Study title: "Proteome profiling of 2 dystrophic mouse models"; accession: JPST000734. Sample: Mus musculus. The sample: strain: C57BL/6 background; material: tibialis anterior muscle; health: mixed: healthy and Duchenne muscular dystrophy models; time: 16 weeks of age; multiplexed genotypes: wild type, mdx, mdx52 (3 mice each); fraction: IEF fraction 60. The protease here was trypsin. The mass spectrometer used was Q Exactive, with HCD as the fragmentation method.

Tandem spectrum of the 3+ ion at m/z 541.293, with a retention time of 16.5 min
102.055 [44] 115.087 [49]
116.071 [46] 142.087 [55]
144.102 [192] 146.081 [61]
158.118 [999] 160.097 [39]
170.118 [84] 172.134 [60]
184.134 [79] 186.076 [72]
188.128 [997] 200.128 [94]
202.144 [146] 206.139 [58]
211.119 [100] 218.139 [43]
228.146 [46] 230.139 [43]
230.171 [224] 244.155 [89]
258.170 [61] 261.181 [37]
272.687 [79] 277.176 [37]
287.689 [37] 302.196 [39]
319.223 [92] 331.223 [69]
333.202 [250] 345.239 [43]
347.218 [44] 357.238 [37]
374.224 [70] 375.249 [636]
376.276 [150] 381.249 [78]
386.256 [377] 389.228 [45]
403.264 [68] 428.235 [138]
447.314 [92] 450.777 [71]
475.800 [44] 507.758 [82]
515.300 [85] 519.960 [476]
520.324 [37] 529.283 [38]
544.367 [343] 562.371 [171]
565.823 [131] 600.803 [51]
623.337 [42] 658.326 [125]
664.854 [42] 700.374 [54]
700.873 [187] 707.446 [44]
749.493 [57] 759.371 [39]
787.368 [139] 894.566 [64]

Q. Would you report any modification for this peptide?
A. Modified: yes (a TMT 6/10/11-plex tag on the N-terminus, oxidation on M1 and a TMT 6/10/11-plex tag on K10).

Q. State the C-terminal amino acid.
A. Lysine, written K.

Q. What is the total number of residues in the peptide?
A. 10 amino acid residues.

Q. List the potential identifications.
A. (tmt)-M(ox)DTEEARPAK(tmt) 99%

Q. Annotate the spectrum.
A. Imm-E (102.055), tag ion (230.171), y3++ (272.687), y1+ (376.276), y5++ (386.256), b2-CH4SO+ (428.235), y2+ (447.314), y6++ (450.777), y7++ (515.300), precursor-CH4SO+++ (519.960), b3-CH4SO+ (529.283), y3+ (544.367), y8++ (565.823), y9++ (623.337), b4-CH4SO+ (658.326), b5-CH4SO+ (787.368)

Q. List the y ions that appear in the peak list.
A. y1, y2, y3, y5, y6, y7, y8 and y9.

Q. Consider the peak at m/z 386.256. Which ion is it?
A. The m/z 386.256 peak is y5++, meaning the last 5 residues (ARPAK), charge 2+.

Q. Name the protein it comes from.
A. RNA-binding protein PNO1 (Pno1, Q9CPS7), residues 43 to 52.